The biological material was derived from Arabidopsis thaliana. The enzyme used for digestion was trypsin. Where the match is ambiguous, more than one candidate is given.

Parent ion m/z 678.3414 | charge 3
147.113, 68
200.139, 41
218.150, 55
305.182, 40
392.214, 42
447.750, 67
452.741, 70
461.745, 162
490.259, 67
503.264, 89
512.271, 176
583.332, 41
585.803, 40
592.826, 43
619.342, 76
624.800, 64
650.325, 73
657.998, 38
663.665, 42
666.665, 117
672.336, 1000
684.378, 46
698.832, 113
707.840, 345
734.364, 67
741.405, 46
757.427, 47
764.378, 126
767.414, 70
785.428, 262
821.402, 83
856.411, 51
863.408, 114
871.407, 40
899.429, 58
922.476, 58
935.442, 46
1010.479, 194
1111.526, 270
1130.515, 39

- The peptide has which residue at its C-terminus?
  Lysine, symbol K.

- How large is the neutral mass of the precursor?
  2032.002 Da [(m/z − 1.00728) × 3].

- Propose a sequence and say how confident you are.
  RIQGQTTHTFEDLNSSAK
Reliability: 99%

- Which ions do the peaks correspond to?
  precursor-H2O³⁺ at 672.34, b12²⁺ at 707.84, y10 at 1111.53, b7 at 785.43, y9 at 1010.48, b9²⁺ at 512.27, b8²⁺ at 461.75, b13²⁺ at 764.38, y8 at 863.41, b12-H2O²⁺ at 698.83, b9-H2O²⁺ at 503.26, b14²⁺ at 821.40, y6 at 619.34, b11²⁺ at 650.33, b8-H2O²⁺ at 452.74, b7-H2O at 767.41, y1 at 147.11, y7 at 734.36, y11²⁺ at 624.80, b8 at 922.48, b16-H2O²⁺ at 899.43, y2 at 218.15, b15-NH3²⁺ at 856.41, a7 at 757.43, b6 at 684.38, b17-NH3²⁺ at 935.44, y4 at 392.21, b5 at 583.33, y2-H2O at 200.14, b10²⁺ at 585.80, y3 at 305.18

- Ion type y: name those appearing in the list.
  y1, y2, y3, y4, y6, y7, y8, y9, y10 and y11.

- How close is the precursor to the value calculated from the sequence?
  The calculated value is m/z 678.3397, and the resulting error is +2.5 ppm.

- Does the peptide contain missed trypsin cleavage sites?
  After R1; 1 in total.

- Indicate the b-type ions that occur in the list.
  b5, b6, b7, b8, b9, b10, b11, b12, b13 and b14.